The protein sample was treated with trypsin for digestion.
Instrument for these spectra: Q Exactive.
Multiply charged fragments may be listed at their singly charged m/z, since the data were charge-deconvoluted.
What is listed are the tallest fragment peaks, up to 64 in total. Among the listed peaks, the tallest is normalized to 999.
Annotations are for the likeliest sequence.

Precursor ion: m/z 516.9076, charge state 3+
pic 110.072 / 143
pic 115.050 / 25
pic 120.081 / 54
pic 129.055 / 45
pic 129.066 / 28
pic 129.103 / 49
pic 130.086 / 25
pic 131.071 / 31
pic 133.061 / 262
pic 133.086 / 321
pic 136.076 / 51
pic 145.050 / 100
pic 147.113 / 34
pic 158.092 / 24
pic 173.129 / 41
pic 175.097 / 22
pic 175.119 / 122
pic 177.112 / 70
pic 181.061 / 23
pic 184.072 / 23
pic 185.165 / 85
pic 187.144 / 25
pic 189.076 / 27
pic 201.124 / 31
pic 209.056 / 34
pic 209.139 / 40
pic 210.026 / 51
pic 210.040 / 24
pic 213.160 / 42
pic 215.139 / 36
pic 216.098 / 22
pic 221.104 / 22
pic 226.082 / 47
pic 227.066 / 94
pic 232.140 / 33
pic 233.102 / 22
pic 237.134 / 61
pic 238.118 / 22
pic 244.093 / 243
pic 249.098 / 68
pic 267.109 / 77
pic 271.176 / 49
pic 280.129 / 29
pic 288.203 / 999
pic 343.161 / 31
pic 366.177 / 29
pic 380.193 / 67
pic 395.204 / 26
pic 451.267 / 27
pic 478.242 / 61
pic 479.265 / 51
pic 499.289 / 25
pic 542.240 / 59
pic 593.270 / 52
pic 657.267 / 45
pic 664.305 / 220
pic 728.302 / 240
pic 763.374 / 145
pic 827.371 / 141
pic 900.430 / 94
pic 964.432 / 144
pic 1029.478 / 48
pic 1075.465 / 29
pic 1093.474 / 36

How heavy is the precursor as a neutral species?
1547.701 Da; that is (m/z − 1.00728) times 3.

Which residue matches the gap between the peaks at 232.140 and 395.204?
A gap of 163.064 fits tyrosine (Y), residue mass 163.063.

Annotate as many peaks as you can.
| m/z | ion |
|---|---|
| 175.119 | y(1) |
| 232.140 | y(2) |
| 395.204 | y(3) |
| 542.240 | y(4) |
| 657.267 | y(5) |
| 728.302 | y(6) |
| 827.371 | y(7) |
| 964.432 | y(8) |
| 1093.474 | y(9) |
| 244.093 | b(2) |
| 343.161 | b(3) |
| 158.092 | y(1)-NH3 |
| 478.242 | y(4)-CH4SO |
| 593.270 | y(5)-CH4SO |
| 664.305 | y(6)-CH4SO |
| 763.374 | y(7)-CH4SO |
| 900.430 | y(8)-CH4SO |
| 1029.478 | y(9)-CH4SO |
| 1075.465 | y(9)-H2O |
| 226.082 | b(2)-H2O |
| 227.066 | b(2)-NH3 |
| 216.098 | a(2) |
| 366.177 | internal EHV |
| 380.193 | internal IEH |
| 479.265 | internal VIEH |
| 110.072 | immonium H |
| 136.076 | immonium Y |

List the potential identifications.
DQVIEHVADM(+15.99)YGR
Est. probability: 99%